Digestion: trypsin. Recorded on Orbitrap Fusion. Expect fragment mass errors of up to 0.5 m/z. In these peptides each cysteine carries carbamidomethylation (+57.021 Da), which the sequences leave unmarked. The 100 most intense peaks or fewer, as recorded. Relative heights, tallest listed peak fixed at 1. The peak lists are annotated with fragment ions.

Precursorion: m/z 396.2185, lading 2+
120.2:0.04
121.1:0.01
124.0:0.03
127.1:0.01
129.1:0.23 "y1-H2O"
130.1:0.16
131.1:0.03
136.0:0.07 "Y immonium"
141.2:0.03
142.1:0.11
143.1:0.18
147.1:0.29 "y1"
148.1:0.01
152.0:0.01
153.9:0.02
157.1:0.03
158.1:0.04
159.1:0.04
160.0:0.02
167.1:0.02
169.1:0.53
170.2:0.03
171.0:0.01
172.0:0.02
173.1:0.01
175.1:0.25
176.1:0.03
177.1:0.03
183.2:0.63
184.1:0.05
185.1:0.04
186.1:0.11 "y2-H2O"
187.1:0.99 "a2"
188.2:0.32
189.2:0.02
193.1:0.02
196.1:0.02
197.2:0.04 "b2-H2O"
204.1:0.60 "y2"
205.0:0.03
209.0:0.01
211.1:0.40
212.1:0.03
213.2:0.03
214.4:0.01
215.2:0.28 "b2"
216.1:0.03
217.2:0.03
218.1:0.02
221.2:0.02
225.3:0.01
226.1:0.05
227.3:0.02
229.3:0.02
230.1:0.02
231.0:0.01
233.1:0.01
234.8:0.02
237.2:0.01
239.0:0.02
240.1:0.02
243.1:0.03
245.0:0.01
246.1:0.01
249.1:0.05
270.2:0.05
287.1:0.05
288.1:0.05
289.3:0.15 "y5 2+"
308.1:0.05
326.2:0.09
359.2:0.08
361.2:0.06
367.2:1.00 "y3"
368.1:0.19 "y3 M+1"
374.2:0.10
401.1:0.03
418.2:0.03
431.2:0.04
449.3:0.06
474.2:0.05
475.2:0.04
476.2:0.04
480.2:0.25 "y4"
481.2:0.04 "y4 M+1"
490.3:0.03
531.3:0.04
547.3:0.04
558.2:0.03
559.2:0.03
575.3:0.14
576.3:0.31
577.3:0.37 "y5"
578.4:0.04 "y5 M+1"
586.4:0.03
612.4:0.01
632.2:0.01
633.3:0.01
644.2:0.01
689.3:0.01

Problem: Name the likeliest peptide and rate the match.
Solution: {"VDPIYGK": "near certain"}

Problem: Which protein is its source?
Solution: Catalase-peroxidase 2 (katG2, A0QXX7), residues 395 to 401.

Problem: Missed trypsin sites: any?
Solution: Zero.

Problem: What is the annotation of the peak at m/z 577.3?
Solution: The ion observed at m/z 577.3 is y5. It represents the last 5 residues (PIYGK), charge 1+.

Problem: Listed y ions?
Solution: y1, y2, y3, y4 and y5.